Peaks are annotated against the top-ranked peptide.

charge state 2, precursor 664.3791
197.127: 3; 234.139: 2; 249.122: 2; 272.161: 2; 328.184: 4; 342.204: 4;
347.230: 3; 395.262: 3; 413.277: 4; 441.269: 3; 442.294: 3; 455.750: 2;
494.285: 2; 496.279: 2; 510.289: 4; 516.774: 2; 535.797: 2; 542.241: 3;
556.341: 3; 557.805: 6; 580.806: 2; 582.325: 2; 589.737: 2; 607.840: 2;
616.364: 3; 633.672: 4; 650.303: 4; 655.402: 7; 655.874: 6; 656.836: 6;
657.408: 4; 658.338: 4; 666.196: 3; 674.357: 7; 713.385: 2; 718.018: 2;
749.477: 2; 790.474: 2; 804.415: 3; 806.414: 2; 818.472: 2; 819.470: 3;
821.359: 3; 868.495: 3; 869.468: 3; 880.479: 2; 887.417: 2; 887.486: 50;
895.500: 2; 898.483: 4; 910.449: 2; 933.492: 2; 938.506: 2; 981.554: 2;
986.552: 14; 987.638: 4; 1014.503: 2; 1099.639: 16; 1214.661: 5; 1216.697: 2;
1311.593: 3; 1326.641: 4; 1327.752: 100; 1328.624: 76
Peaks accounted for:
328.184: internal-DLV
342.204: b3
347.230: y3
413.277: a4
441.269: b4
510.289: y4
582.325: b9-H2O++
607.840: y9++
655.402: b5
655.874: prec-NH3++
790.474: a6
818.472: b6
869.468: y6-H2O
887.486: y6
986.552: y7
1099.639: y8
1214.661: y9
1327.752: prec
Assignment: IDLVK[hydroxyisobutyryl]YYISK
Posterior probability: 90%
Error: +0.1 ppm; Bond coverage: 7 of 9; Species: Mus musculus

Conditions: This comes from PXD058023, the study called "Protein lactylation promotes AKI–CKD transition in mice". This sample is of Mus musculus origin. Conditions of this sample: material: kidney. Protease: trypsin. Note that the instrument was timsTOF Pro. Peaks come from MaxQuant's processed lists, in which most multiply charged fragments are given as 1+.